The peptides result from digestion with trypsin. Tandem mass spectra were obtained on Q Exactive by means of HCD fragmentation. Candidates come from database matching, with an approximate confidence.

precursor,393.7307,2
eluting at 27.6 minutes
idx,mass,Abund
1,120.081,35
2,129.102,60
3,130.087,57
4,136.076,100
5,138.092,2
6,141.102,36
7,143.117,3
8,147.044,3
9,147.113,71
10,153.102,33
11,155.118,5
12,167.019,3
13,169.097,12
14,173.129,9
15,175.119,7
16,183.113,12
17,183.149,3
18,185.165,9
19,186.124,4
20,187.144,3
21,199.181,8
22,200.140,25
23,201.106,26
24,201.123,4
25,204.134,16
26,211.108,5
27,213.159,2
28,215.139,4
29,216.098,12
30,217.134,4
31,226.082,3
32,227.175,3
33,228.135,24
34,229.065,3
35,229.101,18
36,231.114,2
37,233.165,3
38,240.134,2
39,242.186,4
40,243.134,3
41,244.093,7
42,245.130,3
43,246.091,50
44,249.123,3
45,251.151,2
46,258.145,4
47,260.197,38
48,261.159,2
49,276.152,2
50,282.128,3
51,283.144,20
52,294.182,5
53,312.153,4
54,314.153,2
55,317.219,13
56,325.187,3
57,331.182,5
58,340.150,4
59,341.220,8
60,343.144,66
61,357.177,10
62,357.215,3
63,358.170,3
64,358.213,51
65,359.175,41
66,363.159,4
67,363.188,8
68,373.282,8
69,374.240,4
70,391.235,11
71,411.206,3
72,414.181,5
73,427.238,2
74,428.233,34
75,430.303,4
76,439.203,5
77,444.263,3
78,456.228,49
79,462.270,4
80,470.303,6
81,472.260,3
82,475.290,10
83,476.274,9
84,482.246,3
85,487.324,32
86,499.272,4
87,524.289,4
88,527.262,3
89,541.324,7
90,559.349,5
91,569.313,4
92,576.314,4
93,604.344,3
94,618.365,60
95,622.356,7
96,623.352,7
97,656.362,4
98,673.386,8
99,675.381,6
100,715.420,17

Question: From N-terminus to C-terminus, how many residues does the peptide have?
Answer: It contains 7 residues.

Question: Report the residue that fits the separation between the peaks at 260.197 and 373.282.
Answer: It works out to 113.085, which fits leucine or isoleucine (L/I) (residue mass 113.084).

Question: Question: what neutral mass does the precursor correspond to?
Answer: 785.447 Da [(m/z − 1.00728) × 2].

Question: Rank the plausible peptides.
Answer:
- APMNIIK - almost certain, 99%

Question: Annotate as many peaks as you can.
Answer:
| m/z | ion |
|---|---|
| 129.102 | y1-H2O |
| 130.087 | y1-NH3 |
| 141.102 | a2 |
| 147.113 | y1 |
| 169.097 | b2 |
| 242.186 | y2-H2O |
| 260.197 | y2 |
| 282.128 | b3-H2O |
| 341.220 | int. NII |
| 343.144 | int. PMN |
| 358.213 | y6^2 |
| 359.175 | int. MNI |
| 373.282 | y3 |
| 414.181 | b4 |
| 456.228 | int. PMNI |
| 470.303 | y4-NH3 |
| 472.260 | int. MNII |
| 487.324 | y4 |
| 499.272 | a5 |
| 527.262 | b5 |
| 569.313 | int. PMNII |
| 618.365 | y5 |
| 715.420 | y6 |

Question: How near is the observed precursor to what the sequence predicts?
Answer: m/z (calc) = 393.7307; error = -0.1 ppm.

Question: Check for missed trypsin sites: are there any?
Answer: No, none.

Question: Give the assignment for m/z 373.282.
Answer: m/z 373.282 is due to y3, that is, the last 3 residues (IIK), charge 1+.